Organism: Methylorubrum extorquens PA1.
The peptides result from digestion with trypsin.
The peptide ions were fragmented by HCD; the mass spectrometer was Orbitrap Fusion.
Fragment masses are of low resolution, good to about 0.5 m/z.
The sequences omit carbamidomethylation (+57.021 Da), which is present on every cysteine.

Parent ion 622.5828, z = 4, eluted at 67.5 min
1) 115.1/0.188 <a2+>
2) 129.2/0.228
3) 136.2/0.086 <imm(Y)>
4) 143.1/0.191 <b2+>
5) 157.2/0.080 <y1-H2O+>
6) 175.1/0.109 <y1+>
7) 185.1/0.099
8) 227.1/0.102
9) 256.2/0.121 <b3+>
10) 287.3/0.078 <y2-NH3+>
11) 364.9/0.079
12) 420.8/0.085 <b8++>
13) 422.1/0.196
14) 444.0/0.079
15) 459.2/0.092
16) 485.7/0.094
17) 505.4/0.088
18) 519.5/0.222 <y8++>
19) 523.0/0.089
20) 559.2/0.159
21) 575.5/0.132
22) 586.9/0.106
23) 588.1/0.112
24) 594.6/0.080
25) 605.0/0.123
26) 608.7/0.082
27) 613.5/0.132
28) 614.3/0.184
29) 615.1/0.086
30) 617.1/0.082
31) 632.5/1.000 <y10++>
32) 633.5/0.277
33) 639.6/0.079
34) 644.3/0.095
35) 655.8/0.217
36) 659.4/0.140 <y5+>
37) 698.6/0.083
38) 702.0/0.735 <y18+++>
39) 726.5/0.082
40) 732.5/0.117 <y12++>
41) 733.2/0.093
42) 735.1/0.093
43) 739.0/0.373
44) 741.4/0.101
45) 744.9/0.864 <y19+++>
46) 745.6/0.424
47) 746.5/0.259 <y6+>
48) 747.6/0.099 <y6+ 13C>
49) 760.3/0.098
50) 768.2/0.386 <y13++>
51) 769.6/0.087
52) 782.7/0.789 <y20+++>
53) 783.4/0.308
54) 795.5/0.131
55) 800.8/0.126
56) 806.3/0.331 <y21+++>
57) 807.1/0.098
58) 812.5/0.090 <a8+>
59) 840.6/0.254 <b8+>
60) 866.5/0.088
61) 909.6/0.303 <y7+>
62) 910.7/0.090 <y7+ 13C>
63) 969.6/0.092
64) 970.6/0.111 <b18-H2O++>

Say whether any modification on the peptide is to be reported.
No modifications to list.

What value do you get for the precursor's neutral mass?
Computed: 2486.302 Da. Method: (m/z − 1.00728) × 4.

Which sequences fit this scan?
AALEADRLIAAEPEKYSELIER (prob. 99%)

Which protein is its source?
Putative aliphatic sulfonates-binding protein (TK0001_2368, A0A2N9AP82), residues 259 to 280; it is shared, with other genes numbering 2.

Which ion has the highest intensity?
m/z 632.5, ion y10++, the last 10 residues (PEKYSELIER), charge 2+.

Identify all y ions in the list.
y1, y5, y6, y7, y8, y10, y12, y13, y18, y19, y20 and y21.

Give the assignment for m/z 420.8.
The peak at m/z 420.8 is the ion b8++, which here means the first 8 residues (AALEADRL), charge 2+.